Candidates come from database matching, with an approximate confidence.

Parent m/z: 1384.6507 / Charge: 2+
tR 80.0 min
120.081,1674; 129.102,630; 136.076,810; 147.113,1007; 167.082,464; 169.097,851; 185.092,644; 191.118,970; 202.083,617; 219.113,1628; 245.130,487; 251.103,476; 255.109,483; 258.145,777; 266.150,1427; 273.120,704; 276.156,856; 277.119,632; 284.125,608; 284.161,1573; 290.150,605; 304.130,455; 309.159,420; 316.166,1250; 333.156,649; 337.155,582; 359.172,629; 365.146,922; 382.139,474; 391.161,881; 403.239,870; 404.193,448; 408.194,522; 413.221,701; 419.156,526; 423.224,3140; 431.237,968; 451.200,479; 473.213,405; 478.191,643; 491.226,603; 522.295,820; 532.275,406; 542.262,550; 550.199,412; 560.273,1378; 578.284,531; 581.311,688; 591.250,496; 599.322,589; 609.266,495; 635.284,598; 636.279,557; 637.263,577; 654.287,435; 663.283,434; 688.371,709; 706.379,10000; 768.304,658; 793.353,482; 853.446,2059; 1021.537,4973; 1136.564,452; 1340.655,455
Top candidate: AFANSYMLSADVSAGFDPAFPSVFEK
Est. probability: 0.99
Theoretical neutral mass: 2767.2840 Da; Backbone bonds with an ion: 14 of 25; Neutral mass: 2767.287 Da; Residues whose order the peaks leave open: A1-F2, M7-A14, G15-F16, P18-A19, P21-S22
Peak labels: 147.113 = y1+, 276.156 = y2+, 423.224 = y3+, 522.295 = y4+, 706.379 = y6+, 853.446 = y7+, 1021.537 = y9+, 1136.564 = y10+, 1340.655 = y12+, 219.113 = b2+, 290.150 = b3+, 404.193 = b4+, 491.226 = b5+, 654.287 = b6+, 129.102 = y1-H2O+, 258.145 = y2-H2O+, 688.371 = y6-H2O+, 473.213 = b5-H2O+, 636.279 = b6-H2O+, 637.263 = b6-NH3+, 768.304 = b7-NH3+, 191.118 = a2+, 167.082 = int PS-H2O, 169.097 = int PA, 185.092 = int PS, 202.083 = int NS, 245.130 = int ML, 251.103 = int SY, 255.109 = int ANS-H2O, 266.150 = int PSV-H2O, 273.120 = int ANS, 277.119 = int FE, 284.125 = int DPA, 284.161 = int PSV, 316.166 = int PAF, 333.156 = int FAN, 365.146 = int NSY, 391.161 = int AGFD, 408.194 = int YML, 413.221 = int PAFP, 560.273 = int PSVFE, 599.322 = int PAFPSV, 120.081 = imm. F, 136.076 = imm. Y

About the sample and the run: Biological source: Treponema denticola ATCC 35405. Sample details: strain: ATCC 35405. Protease: trypsin. Fragment spectra were generated by HCD and measured on Q Exactive.